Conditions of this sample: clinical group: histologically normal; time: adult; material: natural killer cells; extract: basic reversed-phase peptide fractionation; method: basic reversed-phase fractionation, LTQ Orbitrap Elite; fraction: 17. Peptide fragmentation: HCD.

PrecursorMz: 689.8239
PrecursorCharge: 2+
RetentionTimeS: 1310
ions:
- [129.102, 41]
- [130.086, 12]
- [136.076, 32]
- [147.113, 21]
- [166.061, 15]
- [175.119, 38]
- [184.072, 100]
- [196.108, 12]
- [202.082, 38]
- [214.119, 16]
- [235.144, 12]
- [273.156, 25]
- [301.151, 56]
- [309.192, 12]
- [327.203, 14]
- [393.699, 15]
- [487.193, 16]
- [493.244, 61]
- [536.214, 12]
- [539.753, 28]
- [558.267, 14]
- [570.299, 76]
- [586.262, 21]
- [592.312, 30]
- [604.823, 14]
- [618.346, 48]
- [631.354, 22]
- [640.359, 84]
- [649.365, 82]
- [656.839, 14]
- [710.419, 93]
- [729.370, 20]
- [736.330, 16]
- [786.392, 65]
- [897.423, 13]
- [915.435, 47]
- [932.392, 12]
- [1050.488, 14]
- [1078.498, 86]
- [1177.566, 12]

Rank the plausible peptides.
[Carbamyl]-SAVYEGHVSC[Carbamidomethyl]VK - almost certain

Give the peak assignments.
y1 147.113; y4 493.244; y5 592.312; y6 729.370; y7 786.392; y7++ 393.699; y8 915.435; y9 1078.498; y9++ 539.753; y10 1177.566; b2 202.082; b3 301.151; y1-H2O 129.102; y1-NH3 130.086; y8-H2O 897.423; b2-H2O 184.072; a3 273.156; internal YEGH 487.193; immonium Y 136.076

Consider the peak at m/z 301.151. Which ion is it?
The ion at m/z 301.151 is b3, corresponding to the first 3 residues (SAV), charge 1+.

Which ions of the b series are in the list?
b2 and b3.

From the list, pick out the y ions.
y1, y4, y5, y6, y7, y8, y9 and y10.

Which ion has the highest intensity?
m/z: 184.072 | Ion: b2-H2O | Description: the first 2 residues (SA), charge 1+ after loss of water